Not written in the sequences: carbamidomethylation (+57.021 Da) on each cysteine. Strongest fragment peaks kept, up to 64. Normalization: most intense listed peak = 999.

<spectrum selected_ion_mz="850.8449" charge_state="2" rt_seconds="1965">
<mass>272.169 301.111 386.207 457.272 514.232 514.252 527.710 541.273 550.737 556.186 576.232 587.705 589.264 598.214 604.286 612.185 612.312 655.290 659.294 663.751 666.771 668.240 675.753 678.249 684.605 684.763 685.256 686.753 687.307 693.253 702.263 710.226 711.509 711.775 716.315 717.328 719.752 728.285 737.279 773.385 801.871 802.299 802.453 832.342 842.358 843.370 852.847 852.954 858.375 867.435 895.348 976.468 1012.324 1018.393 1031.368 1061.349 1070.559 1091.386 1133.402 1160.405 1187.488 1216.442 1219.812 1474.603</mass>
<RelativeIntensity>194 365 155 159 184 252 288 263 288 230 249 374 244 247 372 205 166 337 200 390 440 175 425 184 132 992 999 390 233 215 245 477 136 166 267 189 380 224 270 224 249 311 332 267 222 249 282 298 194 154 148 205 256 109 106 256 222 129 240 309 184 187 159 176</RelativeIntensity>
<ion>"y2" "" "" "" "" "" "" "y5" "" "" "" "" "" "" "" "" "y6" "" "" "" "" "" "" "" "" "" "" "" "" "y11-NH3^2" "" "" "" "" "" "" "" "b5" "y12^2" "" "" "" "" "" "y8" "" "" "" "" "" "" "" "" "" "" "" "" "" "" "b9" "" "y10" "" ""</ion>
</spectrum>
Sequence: VQAWY[Phospho]MDDAPGDPR [90%]
Modifications: phosphorylation on Y5; Precursor mass error: +3.0 ppm; Share of listed intensity explained: 12%; Bonds covered: 7 of 13; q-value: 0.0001; Protein match: Acireductone dioxygenase (ADI1, Q9BV57); Residues: 2-15; Taxon: Homo sapiens

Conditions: Sample origin: Homo sapiens. Conditions of this sample: strain: HEK293T; material: cell lysate; extract: TiO2 phosphopeptide enrichment. Proteolysis: trypsin.